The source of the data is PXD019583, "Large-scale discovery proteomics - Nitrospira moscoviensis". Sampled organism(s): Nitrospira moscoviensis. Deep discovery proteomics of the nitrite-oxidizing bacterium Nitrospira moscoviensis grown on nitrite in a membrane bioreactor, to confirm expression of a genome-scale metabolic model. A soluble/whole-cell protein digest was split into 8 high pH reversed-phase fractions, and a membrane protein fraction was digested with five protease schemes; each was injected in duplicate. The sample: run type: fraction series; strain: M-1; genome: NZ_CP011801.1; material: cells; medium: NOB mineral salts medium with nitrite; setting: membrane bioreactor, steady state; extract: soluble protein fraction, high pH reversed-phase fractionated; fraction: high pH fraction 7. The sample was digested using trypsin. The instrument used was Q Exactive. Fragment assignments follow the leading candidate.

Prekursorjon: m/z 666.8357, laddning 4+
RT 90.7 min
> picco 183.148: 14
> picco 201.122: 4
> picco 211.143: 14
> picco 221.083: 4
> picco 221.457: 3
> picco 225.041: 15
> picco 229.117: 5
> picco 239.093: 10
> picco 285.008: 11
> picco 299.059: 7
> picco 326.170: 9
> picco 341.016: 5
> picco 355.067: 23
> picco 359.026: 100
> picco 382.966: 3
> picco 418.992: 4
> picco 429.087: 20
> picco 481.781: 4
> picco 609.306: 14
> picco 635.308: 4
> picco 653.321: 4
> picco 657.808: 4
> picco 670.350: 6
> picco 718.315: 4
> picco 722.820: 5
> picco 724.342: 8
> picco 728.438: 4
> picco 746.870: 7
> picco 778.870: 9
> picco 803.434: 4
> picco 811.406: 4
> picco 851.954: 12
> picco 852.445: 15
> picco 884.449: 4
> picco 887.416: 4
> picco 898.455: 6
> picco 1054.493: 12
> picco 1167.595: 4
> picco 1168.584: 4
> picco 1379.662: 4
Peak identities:
609.306 y4
724.342 y5 +D
852.445 y6 +K
1054.493 y8 +SD
1167.595 y9 +L
657.808 y10^2 +M(+15.99)
778.870 y12^2 +IE
670.350 b6
898.455 b8 +ID
1379.662 y11-CH4SO
746.870 y12-CH4SO^2
653.321 b6-NH3
326.170 internal-IDP
Best match: IKNNEAIDPLIEM(+15.99)LSDKDWFTR [90%]
Modifications: oxidation on M13
Chemical formula: C118H186N30O38S
Share of listed intensity explained: 26%
Backbone bonds with an ion: 9 of 21
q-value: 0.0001
Protein's organism: Nitrospira moscoviensis
Precursor neutral mass: 2663.314 Da